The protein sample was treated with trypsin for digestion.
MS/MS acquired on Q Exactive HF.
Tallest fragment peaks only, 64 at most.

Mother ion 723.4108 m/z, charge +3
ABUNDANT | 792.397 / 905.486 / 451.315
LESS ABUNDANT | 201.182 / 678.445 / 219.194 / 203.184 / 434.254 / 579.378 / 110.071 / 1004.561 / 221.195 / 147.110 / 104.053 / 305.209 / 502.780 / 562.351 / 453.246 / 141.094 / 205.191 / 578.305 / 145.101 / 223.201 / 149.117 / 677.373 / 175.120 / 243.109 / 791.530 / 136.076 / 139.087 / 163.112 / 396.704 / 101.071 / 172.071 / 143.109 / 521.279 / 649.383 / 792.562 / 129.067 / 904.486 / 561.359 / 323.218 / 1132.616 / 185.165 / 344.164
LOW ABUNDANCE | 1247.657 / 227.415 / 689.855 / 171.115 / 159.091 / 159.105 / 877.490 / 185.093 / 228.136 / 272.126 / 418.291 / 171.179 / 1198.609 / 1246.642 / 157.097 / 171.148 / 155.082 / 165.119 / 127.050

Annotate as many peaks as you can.
y1 +K(+304.21) = 451.315, y2 +Q = 579.378, y3 +V = 678.445, y4 +L = 791.530, b1 +(+304.21)-E = 434.254, b2 +S = 521.279, b3 +G = 578.305, b4 +V = 677.373, b5 +D = 792.397, b6 +I = 905.486, b7 +V = 1004.561, b9 +AG = 1132.616, b10 +N = 1246.642, y2-NH3 = 562.351, a4 = 649.383, a6 = 877.490, int AG = 129.067, int GV = 157.097, int GN = 172.071, int AGN = 243.109, immonium Q = 101.071, immonium M = 104.053, tag ion = 305.209

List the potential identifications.
(+304.21)-ESGVDIVAGNMLVQK(+304.21)
Estimated confidence: firm, 99%